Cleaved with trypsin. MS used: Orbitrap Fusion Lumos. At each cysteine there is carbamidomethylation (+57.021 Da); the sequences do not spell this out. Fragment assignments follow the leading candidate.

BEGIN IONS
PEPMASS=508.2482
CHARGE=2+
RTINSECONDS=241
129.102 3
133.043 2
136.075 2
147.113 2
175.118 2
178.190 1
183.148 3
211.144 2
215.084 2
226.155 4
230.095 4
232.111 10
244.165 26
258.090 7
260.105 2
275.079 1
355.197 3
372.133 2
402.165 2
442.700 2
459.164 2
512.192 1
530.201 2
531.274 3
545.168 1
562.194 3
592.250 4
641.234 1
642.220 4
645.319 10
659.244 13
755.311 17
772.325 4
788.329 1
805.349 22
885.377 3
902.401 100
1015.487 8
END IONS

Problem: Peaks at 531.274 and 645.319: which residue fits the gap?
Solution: Observed difference: 114.045. Matching residue: asparagine (N). Residue mass: 114.043.

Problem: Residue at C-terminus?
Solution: K (lysine).

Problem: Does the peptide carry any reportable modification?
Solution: The answer is no.

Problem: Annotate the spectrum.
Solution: 147.11 -> y1, 244.17 -> y2, 531.27 -> y5, 645.32 -> y6, 805.35 -> y7, 902.40 -> y8, 211.14 -> b2, 772.33 -> b7, 129.10 -> y1-H2O, 226.16 -> y2-H2O, 355.20 -> y3-H2O, 788.33 -> y7-NH3, 885.38 -> y8-NH3, 442.70 -> y8-H2O++, 183.15 -> a2, 1015.49 -> precursor, 230.10 -> internal-PC-CO, 258.09 -> internal-PC, 275.08 -> internal-CN, 372.13 -> internal-PCN, 459.16 -> internal-PCNS, 530.20 -> internal-PCNSA, 659.24 -> internal-PCNSAE, 133.04 -> C(cam) immonium

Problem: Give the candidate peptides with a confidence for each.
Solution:
  IPCNSAEPK 0.99